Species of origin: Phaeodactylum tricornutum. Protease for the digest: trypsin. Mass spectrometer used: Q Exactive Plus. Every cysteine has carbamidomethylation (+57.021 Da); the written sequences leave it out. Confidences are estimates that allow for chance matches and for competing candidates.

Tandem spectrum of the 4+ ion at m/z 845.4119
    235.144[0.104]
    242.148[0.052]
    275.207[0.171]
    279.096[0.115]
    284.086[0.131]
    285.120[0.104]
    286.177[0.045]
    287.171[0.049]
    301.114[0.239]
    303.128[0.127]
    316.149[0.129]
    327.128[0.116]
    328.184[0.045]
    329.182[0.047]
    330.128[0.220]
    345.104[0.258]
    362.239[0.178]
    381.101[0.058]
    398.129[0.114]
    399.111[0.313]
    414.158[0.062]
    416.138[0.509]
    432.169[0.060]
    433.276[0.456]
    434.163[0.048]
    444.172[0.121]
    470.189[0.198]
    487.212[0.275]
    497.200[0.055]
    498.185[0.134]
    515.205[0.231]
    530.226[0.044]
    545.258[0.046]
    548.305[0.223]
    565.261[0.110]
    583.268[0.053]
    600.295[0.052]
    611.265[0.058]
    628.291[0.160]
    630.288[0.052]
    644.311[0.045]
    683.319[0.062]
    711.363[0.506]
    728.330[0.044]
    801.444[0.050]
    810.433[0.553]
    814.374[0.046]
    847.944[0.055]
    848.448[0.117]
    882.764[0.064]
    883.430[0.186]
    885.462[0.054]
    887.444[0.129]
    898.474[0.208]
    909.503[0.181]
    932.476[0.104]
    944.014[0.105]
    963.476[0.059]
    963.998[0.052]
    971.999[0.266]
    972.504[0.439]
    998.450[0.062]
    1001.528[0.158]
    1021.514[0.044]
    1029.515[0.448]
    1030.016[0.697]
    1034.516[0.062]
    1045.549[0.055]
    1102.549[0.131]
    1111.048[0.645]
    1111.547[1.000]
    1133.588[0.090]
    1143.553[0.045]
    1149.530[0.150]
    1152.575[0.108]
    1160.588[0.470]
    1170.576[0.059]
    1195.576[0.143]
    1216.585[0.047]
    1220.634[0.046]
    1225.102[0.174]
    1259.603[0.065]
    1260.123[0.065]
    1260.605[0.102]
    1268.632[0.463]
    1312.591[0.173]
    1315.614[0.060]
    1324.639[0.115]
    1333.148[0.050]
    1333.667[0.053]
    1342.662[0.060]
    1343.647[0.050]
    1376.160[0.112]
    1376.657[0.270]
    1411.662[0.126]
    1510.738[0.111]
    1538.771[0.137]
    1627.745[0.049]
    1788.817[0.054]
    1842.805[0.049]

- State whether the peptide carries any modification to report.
  No, none to report.

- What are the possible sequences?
  ANDDVLSQSEVYDFTRPVFGNDVVYDASKK (99%)

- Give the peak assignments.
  {"275.207": "y2", "362.239": "y3", "433.276": "y4", "548.305": "y5", "711.363": "y6", "810.433": "y7", "909.503": "y8", "1342.662": "y12", "1538.771": "y14", "847.944": "y15 2+", "898.474": "y16 2+", "971.999": "y17 2+", "1029.515": "y18 2+", "1111.048": "y19 2+", "1160.588": "y20 2+", "1225.102": "y21 2+", "1268.632": "y22 2+", "1376.160": "y24 2+", "301.114": "b3", "416.138": "b4", "515.205": "b5", "628.291": "b6", "1324.639": "y12-H2O", "1216.585": "y21-NH3 2+", "1259.603": "y22-H2O 2+", "284.086": "b3-NH3", "398.129": "b4-H2O", "399.111": "b4-NH3", "497.200": "b5-H2O", "498.185": "b5-NH3", "611.265": "b6-NH3", "487.212": "a5", "600.295": "a6", "279.096": "int(YD)", "285.120": "int(SQS-H2O)", "287.171": "int(ASK)", "303.128": "int(SQS)", "316.149": "int(SEV)", "328.184": "int(DVL)", "329.182": "int(LSQ)", "330.128": "int(DDV)", "345.104": "int(NDD)", "432.169": "int(SQSE)", "434.163": "int(FGND)", "444.172": "int(NDDV)", "630.288": "int(PVFGND)", "972.504": "y17 2+ 13C", "1030.016": "y18 2+ 13C", "1111.547": "y19 2+ 13C", "1376.657": "y24 2+ 13C"}

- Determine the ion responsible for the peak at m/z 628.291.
  The ion b6 accounts for m/z 628.291: the first 6 residues (ANDDVL), charge 1+.